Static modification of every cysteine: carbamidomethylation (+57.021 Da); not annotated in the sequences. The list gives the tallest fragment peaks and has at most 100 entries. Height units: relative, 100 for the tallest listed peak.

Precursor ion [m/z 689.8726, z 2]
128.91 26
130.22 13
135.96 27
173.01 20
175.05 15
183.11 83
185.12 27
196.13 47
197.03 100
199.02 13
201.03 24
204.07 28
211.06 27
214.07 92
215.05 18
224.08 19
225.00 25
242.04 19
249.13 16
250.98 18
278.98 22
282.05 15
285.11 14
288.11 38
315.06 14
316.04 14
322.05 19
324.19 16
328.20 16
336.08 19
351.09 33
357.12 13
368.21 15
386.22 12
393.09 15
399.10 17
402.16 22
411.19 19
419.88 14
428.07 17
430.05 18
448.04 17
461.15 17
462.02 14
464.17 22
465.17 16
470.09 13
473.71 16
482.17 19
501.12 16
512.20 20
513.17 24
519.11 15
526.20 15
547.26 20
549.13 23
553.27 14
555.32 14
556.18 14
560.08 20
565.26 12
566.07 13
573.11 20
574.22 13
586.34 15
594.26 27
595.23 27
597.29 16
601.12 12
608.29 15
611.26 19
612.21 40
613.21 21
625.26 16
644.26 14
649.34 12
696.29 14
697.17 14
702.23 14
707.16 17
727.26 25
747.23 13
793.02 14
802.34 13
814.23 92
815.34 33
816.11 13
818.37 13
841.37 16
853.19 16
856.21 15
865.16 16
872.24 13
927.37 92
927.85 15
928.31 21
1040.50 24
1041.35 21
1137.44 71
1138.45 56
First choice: QLPIISDFNFGK
Conf.: 99%
Alternative assignments: none
PTMs: none | Error: +1.0 ppm | Explained intensity: 34% | Bonds covered: 9 of 11 | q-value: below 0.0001 | Source protein: Dynamin N-terminal domain-containing protein (Tery_4018, Q10XI8) | Protein positions: 784-795 | Observed mass: 1377.731 Da | Residues the ladder does not order: Q1-L2, G11-K12
Matched peaks:
814.23 → y7
927.37 → y8
214.07 → a2
1137.44 → y10
1138.45 → y10 13C
612.21 → y5
351.09 → y3
815.34 → y7 13C
204.07 → y2
594.26 → y5-H2O
225.00 → b2-NH3
727.26 → y6
1040.50 → y9
464.17 → y8++
613.21 → y5 13C
547.26 → b5-H2O
242.04 → b2
224.08 → b2-H2O
322.05 → b3-NH3
465.17 → y4
565.26 → b5

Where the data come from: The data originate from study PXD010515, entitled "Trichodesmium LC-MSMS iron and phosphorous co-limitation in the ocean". Species: Trichodesmium erythraeum IMS101. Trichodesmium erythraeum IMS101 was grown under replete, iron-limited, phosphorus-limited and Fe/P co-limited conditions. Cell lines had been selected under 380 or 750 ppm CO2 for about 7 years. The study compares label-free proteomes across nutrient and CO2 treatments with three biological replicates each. Experimental condition: strain: IMS101. Proteins were digested with trypsin. The instrument used was Orbitrap Fusion. Fragment m/z values are accurate only to about 0.5.